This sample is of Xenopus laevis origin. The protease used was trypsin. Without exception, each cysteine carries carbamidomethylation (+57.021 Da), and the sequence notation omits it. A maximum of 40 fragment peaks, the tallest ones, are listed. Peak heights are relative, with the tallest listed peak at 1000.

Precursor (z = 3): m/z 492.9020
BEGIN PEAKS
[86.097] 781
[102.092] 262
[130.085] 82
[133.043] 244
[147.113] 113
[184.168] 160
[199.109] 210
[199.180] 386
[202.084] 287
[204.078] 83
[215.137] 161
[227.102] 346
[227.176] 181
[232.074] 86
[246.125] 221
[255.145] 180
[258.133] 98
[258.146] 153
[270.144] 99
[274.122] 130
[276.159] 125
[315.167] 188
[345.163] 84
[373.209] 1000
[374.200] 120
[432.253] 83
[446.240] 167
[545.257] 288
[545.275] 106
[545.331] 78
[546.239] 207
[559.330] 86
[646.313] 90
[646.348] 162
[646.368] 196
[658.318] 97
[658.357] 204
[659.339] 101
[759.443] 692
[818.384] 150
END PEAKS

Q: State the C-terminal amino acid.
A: Lysine (K)

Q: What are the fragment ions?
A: y1 +K 147.113 | y2 +E 276.159 | y3 +P 373.209 | y5 +GD 545.257 | y6 +I 658.357 | y7 +C 818.384 | b2 +SN 202.084 | b3 +L 315.167 | b5 +CA 546.239 | b6 +L 659.339 | y1-NH3 130.085 | y2-H2O 258.146 | PE-CO internal 199.109 | CA-CO internal 204.078 | PE internal 227.102 | CA internal 232.074 | LC-CO internal 246.125 | LC internal 274.122 | LCA internal 345.163 | imm L/I 86.097 | imm C(cam) 133.043

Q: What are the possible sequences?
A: {"SNLCALCIGDPEK": 0.99}

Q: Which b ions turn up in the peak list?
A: b2, b3, b5 and b6.

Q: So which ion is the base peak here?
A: The annotation at m/z 373.209 is y3, which stands for the last 3 residues (PEK), charge 1+.

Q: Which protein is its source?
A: Serotransferrin-A (tf-a, P20233), residues 507 to 519; it is shared, with other genes numbering 2.

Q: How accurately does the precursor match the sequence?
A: The error is +6.3 ppm relative to the theoretical m/z of 492.8989.